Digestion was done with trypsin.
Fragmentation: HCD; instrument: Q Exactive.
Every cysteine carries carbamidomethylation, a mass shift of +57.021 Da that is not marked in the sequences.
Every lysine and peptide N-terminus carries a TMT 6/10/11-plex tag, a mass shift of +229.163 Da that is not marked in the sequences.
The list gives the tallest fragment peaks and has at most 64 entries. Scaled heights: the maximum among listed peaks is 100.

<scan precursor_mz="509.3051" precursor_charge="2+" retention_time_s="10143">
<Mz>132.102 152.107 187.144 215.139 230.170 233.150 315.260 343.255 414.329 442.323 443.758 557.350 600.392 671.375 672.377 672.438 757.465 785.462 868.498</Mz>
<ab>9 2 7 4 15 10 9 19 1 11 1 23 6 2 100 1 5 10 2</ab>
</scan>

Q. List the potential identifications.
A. IVDDLTI 99%

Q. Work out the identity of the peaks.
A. 132.102 y1, 215.139 y2-H2O, 230.170 tag ion, 233.150 y2, 315.260 a1, 343.255 b1, 414.329 a2, 442.323 b2, 557.350 b3, 672.377 b4, 757.465 a5, 785.462 b5, 868.498 b6-H2O

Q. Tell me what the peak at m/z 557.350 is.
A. Peak at m/z 557.350, assigned b3: the first 3 residues (IVD), charge 1+.